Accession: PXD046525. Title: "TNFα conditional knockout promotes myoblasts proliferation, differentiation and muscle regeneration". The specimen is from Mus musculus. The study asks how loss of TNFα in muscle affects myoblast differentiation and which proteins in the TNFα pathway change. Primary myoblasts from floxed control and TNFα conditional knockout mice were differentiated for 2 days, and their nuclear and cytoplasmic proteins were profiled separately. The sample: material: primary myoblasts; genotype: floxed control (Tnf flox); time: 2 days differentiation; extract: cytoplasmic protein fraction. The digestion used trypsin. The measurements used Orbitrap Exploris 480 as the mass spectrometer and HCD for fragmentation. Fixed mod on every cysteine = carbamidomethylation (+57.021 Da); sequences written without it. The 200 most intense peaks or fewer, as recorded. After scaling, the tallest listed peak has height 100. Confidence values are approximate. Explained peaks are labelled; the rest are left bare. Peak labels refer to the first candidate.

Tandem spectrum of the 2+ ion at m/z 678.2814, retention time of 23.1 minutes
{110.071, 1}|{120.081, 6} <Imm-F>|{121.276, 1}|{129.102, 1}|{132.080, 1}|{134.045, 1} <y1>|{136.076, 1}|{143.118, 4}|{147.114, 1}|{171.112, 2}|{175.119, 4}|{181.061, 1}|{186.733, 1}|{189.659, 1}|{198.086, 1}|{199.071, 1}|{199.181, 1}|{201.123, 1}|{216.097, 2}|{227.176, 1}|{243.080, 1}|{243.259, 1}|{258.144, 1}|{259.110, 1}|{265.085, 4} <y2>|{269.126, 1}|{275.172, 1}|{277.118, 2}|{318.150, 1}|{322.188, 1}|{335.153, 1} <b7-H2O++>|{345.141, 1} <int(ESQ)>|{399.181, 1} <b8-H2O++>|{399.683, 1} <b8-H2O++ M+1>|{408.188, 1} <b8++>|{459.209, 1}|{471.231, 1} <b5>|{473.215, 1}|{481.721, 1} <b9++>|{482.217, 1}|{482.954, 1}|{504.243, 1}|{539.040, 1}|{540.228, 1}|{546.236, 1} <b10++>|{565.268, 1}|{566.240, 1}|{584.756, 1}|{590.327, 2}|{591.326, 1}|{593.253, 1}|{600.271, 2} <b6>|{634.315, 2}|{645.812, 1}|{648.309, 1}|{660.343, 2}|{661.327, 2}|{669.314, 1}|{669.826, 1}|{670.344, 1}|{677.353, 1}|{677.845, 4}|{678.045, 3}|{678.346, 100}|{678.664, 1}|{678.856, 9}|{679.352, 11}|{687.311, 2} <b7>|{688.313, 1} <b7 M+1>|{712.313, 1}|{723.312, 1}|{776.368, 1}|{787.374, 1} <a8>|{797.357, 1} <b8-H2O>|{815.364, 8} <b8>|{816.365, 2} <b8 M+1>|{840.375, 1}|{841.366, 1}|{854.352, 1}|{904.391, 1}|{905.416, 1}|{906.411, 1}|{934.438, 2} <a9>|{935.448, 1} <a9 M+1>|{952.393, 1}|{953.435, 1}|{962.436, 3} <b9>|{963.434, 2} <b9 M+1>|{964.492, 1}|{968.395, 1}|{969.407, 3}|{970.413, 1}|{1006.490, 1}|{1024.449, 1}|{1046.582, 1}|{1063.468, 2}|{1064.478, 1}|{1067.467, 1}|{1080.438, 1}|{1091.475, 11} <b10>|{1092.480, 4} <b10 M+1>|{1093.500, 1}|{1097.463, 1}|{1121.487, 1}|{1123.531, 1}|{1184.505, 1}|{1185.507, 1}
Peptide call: RAGGEESQFEMD (prob. 99%)
Mods: none
Calculated mass: 1354.5459 Da
Mass error: +1.7 ppm
Intensity explained: 22%
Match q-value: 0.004
Source protein: Eukaryotic translation initiation factor 4E-binding protein 1 (Eif4ebp1, Q60876)
Residues: 105-116
Taxon: Mus musculus
Observed mass: 1354.548 Da
Peptide ends: one end was not made by the enzyme
Residues whose order the peaks leave open: R1-E5